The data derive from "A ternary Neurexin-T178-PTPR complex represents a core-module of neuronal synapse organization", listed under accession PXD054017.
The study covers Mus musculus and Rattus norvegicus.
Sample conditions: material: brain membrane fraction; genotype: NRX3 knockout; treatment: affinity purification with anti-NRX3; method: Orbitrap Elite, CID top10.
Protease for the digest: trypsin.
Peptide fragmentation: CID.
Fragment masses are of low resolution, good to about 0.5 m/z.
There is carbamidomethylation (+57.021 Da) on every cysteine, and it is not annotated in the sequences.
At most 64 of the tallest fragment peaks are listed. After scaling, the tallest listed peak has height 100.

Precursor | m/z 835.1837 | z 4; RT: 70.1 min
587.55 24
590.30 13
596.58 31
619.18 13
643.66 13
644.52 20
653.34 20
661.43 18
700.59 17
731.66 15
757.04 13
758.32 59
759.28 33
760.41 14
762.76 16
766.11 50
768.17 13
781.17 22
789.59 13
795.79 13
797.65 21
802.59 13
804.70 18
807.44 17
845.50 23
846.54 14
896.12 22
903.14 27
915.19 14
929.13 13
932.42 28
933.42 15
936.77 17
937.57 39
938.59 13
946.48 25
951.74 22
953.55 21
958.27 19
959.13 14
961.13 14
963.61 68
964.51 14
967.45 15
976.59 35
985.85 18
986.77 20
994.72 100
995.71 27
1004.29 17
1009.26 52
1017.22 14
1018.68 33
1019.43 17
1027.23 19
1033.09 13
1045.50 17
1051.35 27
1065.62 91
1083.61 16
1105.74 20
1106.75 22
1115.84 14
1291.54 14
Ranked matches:
* IIT[+27.9949]HPNFNGNTLDNDIMLIKLSSPATLNSR | 35%
* IITHPNFNGNT[+27.9949]LDNDIMLIKLSSPATLNSR | 30%
* [+27.9949]-IITHPNFNGNTLDNDIMLIKLSSPATLNSR | 20%
Too few site-determining ions to place the modification firmly.
Observed mass: 3336.706 Da
Marked peaks (first sequence): y6 (661.43); y7 +P (758.32); y8 +S (845.50); y9 +S (932.42); y10 +L (1045.50); y14++ (766.11); y18++ (994.72); y19++ +L (1051.35); y5 or b5 (590.30); y7 isotope (759.28); y8 isotope (846.54); y9 isotope (933.42)